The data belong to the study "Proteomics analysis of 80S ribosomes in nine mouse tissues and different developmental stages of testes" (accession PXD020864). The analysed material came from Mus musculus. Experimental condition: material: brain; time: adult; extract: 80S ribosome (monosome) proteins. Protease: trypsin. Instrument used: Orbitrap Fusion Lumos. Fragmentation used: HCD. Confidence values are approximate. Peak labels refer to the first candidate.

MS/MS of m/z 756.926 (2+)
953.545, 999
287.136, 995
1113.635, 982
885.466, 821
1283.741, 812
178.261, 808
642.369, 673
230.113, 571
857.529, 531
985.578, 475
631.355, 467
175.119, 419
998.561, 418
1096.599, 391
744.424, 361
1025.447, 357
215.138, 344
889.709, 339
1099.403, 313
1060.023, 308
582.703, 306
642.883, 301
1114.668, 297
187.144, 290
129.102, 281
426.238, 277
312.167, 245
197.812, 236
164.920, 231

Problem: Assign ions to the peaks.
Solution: y1 +R (175.119), y5 (631.355), y6 +L (744.424), y7 +L (857.529), y8 +Q (985.578), y9 +Q (1113.635), y11 +GI (1283.741), y11++ (642.369), b2 +TQ (230.113), b3 +G (287.136), y9-NH3 (1096.599)

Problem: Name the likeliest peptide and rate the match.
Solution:
1) TQGIQQLLQAEKR: high, 99%